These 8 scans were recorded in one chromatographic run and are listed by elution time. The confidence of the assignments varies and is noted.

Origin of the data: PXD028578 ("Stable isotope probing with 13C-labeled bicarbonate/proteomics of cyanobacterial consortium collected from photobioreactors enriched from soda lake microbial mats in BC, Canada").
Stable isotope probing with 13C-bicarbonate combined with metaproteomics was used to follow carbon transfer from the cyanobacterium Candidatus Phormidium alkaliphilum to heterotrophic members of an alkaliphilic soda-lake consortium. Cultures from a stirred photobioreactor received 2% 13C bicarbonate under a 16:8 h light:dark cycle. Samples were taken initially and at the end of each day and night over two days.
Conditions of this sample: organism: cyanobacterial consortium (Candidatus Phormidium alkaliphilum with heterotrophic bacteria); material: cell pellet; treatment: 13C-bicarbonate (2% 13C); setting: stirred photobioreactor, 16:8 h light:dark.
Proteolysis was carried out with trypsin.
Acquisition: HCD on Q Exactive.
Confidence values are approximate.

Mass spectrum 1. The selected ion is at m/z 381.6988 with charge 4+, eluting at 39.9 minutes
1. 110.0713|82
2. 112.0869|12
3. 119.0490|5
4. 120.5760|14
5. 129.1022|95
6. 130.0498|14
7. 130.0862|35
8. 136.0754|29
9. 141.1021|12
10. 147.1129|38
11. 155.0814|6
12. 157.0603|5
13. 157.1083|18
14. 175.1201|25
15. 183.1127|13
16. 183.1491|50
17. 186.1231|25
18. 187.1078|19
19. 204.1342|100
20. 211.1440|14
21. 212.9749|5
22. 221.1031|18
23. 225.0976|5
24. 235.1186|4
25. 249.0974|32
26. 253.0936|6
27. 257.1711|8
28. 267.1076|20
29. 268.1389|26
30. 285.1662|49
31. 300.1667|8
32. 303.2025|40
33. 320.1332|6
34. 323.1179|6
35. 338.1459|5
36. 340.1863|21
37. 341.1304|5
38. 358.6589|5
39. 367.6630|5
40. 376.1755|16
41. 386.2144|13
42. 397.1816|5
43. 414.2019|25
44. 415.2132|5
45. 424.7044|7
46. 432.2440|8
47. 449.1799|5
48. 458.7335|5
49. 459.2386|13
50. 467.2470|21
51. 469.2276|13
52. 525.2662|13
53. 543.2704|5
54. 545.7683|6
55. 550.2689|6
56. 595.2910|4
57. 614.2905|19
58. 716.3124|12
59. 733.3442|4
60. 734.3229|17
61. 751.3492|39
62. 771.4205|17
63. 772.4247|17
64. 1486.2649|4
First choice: RQEAEHPIEEVGK with an M+2 precursor (prob. 0.99)
Calculated mass: 1520.7583 Da
Share of listed intensity explained: 74%
Ion assignments: imm(H) at 110.0713; imm(R-NH3) at 112.0869; y1-H2O at 129.1022; y1-NH3 at 130.0862; y1 at 147.1129; internal-PI-CO at 183.1491; y2-H2O at 186.1231; y2-NH3 at 187.1078; y2 at 204.1342; internal-PI at 211.1440; internal-HP at 235.1186; internal-EH-H2O at 249.0974; a2 at 257.1711; internal-EH at 267.1076; b2-NH3 at 268.1389; b2 at 285.1662; y3 at 303.2025; internal-AEH-H2O at 320.1332; internal-AEH at 338.1459; internal-PIE at 340.1863; b6-NH3(2+) at 367.6630; b6(2+) at 376.1755; y7(2+) at 386.2144; b3-NH3 at 397.1816; y4-NH3 at 415.2132; b7(2+) at 424.7044; y4 at 432.2440; internal-PIEE at 469.2276; y5-H2O at 543.2704; b9(2+) at 545.7683; b5 at 614.2905; b6-H2O at 733.3442; b6-NH3 at 734.3229; b6 at 751.3492; y7 at 771.4205; y7+i at 772.4247

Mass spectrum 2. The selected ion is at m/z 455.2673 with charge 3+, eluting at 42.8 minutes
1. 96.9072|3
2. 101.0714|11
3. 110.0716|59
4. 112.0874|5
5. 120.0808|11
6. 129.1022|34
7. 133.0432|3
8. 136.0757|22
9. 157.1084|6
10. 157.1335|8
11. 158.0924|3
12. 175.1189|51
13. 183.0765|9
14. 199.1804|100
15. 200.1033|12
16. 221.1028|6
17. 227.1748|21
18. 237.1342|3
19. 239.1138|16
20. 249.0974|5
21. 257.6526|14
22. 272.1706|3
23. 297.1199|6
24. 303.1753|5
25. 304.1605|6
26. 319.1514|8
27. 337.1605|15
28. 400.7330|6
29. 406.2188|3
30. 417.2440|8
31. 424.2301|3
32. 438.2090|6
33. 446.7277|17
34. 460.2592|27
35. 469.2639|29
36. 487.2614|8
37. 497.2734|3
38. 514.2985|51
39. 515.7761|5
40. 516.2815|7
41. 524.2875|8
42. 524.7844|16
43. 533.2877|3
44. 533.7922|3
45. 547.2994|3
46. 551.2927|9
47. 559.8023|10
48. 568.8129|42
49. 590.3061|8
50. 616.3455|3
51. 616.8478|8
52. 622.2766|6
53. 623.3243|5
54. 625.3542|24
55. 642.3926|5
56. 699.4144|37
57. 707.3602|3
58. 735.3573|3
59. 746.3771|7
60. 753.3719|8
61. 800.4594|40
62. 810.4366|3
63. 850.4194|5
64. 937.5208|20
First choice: LLAQHTGKPLER with an M+1 precursor (prob. 0.99)
Calculated mass: 1361.7779 Da
Share of listed intensity explained: 76%
Ion assignments: imm(Q) at 101.0714; imm(H) at 110.0716; imm(R-NH3) at 112.0874; y1-H2O at 157.1084; y1-NH3 at 158.0924; y1 at 175.1189; a2 at 199.1804; internal-AQ at 200.1033; internal-HT-H2O at 221.1028; b2 at 227.1748; internal-HT at 239.1138; y4(2+) at 257.6526; y2 at 304.1605; internal-AQH at 337.1605; y7(2+) at 400.7330; y3 at 417.2440; internal-HTGK at 424.2301; internal-AQHT at 438.2090; y8-H2O(2+) at 460.2592; y8(2+) at 469.2639; y4-NH3 at 497.2734; y4 at 514.2985; y9-H2O(2+) at 524.2875; y9-NH3(2+) at 524.7844; y9(2+) at 533.2877; y9(2+)+i at 533.7922; y10-H2O(2+) at 559.8023; y10(2+) at 568.8129; y11-H2O(2+) at 616.3455; y11-H2O(2+)+i at 616.8478; y11(2+) at 625.3542; y5 at 642.3926; y6 at 699.4144; y7 at 800.4594; y8 at 937.5208

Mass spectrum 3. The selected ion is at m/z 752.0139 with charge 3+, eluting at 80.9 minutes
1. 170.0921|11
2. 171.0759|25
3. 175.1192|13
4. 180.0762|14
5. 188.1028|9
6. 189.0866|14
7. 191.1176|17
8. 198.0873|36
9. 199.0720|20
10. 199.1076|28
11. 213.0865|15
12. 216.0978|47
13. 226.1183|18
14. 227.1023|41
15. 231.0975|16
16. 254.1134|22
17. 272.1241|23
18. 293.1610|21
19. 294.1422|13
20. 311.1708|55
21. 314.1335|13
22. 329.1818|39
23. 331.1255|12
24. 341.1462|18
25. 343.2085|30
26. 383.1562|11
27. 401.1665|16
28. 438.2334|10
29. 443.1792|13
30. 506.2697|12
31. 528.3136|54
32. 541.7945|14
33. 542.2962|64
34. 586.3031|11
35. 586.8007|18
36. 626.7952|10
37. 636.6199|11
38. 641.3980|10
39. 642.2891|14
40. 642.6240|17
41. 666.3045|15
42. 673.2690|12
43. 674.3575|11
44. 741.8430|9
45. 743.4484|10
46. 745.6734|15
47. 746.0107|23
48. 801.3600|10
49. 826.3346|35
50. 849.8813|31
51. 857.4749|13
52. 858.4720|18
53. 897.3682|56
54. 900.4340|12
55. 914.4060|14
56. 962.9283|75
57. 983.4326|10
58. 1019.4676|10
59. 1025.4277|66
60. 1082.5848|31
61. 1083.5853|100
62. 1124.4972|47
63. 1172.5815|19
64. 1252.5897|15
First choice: QSLPESETEKVQAC(cam)C(cam)YPAR with an M+1 precursor (prob. 0.99)
Calculated mass: 2252.0202 Da
Share of listed intensity explained: 57%
Ion assignments: y1 at 175.1192; a2 at 188.1028; b2-H2O at 198.0873; b2-NH3 at 199.0720; internal-PE-CO at 199.1076; internal-ET-H2O at 213.0865; b2 at 216.0978; internal-PE at 227.1023; internal-ET at 231.0975; b3-H2O at 311.1708; internal-PES at 314.1335; b3 at 329.1818; y3 at 343.2085; internal-PESE at 443.1792; y4 at 506.2697; y10(2+) at 626.7952; y16(3+) at 642.2891; y16(3+)+i at 642.6240; y5 at 666.3045; internal-PESETE at 673.2690; y12(2+) at 741.8430; prec-H2O(3+) at 745.6734; prec-NH3(3+) at 746.0107; y6 at 826.3346; y14(2+) at 849.8813; y7 at 897.3682; y15(2+) at 914.4060; y16(2+) at 962.9283; b9-H2O at 983.4326; y17(2+) at 1019.4676; y8 at 1025.4277; y9 at 1124.4972; y10 at 1252.5897

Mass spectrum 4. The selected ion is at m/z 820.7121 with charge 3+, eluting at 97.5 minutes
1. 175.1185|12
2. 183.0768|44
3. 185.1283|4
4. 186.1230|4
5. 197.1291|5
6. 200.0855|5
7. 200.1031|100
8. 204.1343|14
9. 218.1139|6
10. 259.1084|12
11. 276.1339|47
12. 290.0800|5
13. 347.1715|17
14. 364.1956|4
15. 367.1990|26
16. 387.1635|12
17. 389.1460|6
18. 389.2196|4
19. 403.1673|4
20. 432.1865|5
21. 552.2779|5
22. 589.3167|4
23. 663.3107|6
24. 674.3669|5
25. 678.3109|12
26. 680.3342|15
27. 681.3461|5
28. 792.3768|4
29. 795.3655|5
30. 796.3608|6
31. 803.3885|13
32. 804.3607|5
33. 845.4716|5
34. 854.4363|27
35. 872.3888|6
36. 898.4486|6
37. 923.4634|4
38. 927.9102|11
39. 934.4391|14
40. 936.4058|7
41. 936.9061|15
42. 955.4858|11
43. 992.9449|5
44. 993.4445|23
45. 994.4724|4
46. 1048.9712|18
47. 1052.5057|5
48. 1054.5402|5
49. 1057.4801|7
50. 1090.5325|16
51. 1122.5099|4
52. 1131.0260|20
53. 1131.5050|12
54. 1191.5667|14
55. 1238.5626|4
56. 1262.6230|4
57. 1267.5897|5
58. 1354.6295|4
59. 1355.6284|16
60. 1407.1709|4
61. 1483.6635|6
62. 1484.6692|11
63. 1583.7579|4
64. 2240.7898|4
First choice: AQFQIEC(cam)VESNTEKDQGQYGK with an M+1 precursor (prob. 0.85); else AQFQIEC(cam)VESN(deam)TEKDQGQYGK (prob. 0.10)
Calculated mass: 2458.1071 Da
Share of listed intensity explained: 49%
Ion assignments for the leading candidate: b2-NH3 at 183.0768; y2-H2O at 186.1230; b2 at 200.1031; y2 at 204.1343; b3 at 347.1715; y3 at 367.1990; internal-EC(cam)V at 389.1460; internal-FQI at 389.2196; internal-IEC(cam) at 403.1673; y5 at 552.2779; y6-NH3 at 663.3107; y6 at 680.3342; y7 at 795.3655; y8 at 923.4634; y16(2+) at 936.4058; y16(2+)+i at 936.9061; y17(2+) at 992.9449; y17(2+)+i at 993.4445; y9 at 1052.5057; y11 at 1267.5897; y12 at 1354.6295; y12+i at 1355.6284; y13 at 1483.6635; y13+i at 1484.6692

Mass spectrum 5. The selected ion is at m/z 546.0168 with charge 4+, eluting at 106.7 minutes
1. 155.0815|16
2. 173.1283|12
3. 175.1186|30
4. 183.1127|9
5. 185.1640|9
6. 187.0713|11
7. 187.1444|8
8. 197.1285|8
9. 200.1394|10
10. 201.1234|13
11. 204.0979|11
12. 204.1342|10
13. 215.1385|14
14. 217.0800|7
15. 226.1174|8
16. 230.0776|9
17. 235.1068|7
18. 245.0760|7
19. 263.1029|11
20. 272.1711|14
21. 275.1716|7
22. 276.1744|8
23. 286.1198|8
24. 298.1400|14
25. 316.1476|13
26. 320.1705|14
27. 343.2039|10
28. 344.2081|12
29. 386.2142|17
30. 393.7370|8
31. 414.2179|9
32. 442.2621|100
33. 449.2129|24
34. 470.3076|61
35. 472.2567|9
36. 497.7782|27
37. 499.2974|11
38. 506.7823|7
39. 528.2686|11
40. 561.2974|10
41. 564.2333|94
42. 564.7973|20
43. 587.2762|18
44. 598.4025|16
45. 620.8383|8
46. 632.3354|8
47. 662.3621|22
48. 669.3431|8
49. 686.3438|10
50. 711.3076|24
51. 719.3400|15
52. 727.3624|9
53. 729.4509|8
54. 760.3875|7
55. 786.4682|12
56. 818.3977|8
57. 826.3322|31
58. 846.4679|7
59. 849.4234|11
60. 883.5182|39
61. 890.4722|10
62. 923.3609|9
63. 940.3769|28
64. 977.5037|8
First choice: RYEDFDNLDEPGMKPVVR with an M+1 precursor (prob. 0.99)
Calculated mass: 2179.0368 Da
Share of listed intensity explained: 51%
Ion assignments: internal-PG at 155.0815; y1 at 175.1186; internal-PV at 197.1285; y5(3+) at 200.1394; internal-ED-CO at 217.0800; internal-DN at 230.0776; internal-DF-CO at 235.1068; internal-ED at 245.0760; internal-DF at 263.1029; internal-PGM at 286.1198; b2 at 320.1705; y7(2+) at 393.7370; internal-PGMK at 414.2179; y8(2+) at 442.2621; b3 at 449.2129; y4 at 470.3076; y9-H2O(2+) at 497.7782; y9(2+) at 506.7823; y5 at 598.4025; y11(2+) at 620.8383; y12-NH3(2+) at 669.3431; b5 at 711.3076; y7 at 786.4682; b6 at 826.3322; y8 at 883.5182; b7 at 940.3769

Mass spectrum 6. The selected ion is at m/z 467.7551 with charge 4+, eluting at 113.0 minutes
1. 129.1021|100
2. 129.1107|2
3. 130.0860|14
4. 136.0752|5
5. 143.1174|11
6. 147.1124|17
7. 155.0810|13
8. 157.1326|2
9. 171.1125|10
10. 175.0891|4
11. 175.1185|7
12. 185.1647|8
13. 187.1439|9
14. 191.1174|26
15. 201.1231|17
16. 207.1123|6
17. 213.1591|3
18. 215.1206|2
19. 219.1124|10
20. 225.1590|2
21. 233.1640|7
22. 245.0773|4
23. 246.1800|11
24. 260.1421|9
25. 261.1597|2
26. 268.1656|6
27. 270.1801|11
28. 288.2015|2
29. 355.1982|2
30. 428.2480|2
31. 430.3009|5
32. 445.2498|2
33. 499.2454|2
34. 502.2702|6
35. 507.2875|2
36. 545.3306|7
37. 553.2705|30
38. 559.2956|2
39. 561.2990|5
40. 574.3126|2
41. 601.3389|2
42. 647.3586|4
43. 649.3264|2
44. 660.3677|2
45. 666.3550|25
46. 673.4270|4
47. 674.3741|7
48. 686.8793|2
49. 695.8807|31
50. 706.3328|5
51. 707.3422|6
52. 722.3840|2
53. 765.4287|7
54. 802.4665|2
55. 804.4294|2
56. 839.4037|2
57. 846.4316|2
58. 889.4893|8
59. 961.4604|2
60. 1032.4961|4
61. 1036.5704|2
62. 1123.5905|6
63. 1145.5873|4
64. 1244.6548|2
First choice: none found

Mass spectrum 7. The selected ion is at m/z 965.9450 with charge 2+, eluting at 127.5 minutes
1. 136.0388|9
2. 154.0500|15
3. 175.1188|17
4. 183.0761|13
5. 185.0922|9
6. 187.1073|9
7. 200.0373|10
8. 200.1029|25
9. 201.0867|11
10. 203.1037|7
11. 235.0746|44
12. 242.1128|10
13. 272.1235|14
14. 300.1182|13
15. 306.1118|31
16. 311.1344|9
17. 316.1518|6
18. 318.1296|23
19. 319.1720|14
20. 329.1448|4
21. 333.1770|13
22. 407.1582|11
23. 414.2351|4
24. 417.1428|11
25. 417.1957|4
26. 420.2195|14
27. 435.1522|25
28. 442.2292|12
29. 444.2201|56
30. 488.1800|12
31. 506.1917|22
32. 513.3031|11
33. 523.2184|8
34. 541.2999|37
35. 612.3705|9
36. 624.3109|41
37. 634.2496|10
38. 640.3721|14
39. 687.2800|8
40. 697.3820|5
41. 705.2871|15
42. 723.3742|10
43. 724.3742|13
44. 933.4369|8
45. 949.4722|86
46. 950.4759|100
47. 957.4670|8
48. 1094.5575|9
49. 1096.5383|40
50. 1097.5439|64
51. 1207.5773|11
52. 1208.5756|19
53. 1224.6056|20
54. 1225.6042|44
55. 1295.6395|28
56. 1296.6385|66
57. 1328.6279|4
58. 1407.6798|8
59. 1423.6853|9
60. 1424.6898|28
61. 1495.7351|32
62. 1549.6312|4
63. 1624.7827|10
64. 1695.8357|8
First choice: SM(ox)AEAQAQFPEVGFTGSR with an M+2 precursor (prob. 0.70); else SM(ox)AEAQAQ(deam)FPEVGFTGSR with an M+1 precursor (prob. 0.30)
Ion assignments for the leading candidate: y1 at 175.1188; b2 at 235.0746; b3-CH4SO at 242.1128; internal-AEA at 272.1235; b3 at 306.1118; internal-EAQ-H2O at 311.1344; y3 at 319.1720; internal-EAQ at 329.1448; a4 at 407.1582; b4-H2O at 417.1428; y4 at 420.2195; b4 at 435.1522; b5-H2O at 488.1800; b5 at 506.1917; y6 at 624.3109; b6 at 634.2496; b7-H2O at 687.2800; b7 at 705.2871; y7 at 723.3742; y7+i at 724.3742; y9 at 949.4722; y9+i at 950.4759; y10 at 1096.5383; y10+i at 1097.5439; y11-NH3 at 1207.5773; y11-NH3+i at 1208.5756; y11 at 1224.6056; y11+i at 1225.6042; y12 at 1295.6395; y12+i at 1296.6385; y13 at 1423.6853; y13+i at 1424.6898

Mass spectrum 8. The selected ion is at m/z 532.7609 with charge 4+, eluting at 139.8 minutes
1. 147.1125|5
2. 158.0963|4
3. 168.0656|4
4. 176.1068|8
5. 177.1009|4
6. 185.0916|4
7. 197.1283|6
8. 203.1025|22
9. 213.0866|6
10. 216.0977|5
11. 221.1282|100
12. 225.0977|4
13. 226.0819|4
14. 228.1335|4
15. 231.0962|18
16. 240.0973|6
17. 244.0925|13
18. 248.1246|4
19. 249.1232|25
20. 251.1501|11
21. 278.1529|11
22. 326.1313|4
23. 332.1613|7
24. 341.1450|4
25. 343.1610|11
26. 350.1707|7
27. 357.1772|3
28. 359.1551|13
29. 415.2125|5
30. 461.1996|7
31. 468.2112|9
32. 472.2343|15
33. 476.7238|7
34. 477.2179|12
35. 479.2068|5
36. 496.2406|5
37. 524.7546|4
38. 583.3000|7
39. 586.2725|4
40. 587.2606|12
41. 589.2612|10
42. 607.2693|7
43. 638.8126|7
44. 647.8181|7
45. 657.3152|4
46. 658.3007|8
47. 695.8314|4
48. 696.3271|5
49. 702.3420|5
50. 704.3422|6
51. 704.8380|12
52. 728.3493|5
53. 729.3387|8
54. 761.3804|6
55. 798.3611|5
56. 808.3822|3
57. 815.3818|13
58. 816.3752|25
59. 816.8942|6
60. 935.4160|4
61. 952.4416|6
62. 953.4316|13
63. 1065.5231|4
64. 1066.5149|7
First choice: TFTEQLNEVLQN(-nh3)AANGHMK (prob. 0.50); else TFTEQLNEVLQ(-nh3)NAANGHMK (prob. 0.25)
Ion assignments for the leading candidate: y1 at 147.1125; internal-TE-CO at 203.1025; internal-TE-H2O at 213.0866; internal-NE-CO at 216.0977; a2 at 221.1282; internal-QN(-nh3) at 226.0819; internal-LN at 228.1335; internal-TE at 231.0962; internal-N(-nh3)AA at 240.0973; internal-NE at 244.0925; b2 at 249.1232; y2 at 278.1529; internal-GHM at 326.1313; b3-H2O at 332.1613; internal-TEQ-H2O at 341.1450; internal-NEV at 343.1610; b3 at 350.1707; internal-LNE at 357.1772; internal-TEQ at 359.1551; y3 at 415.2125; b4-H2O at 461.1996; y4 at 472.2343; y9(2+) at 477.2179; b4 at 479.2068; y11(2+) at 583.3000; y5 at 586.2725; b5-H2O at 589.2612; b5 at 607.2693; y12-H2O(2+) at 638.8126; y12(2+) at 647.8181; y6 at 657.3152; y13-H2O(2+) at 695.8314; y13-NH3(2+) at 696.3271; b6-H2O at 702.3420; y13(2+) at 704.8380; y7 at 728.3493; y14(2+) at 761.3804; b7-H2O at 816.3752; y15-NH3(2+) at 816.8942; y9 at 953.4316; y10 at 1066.5149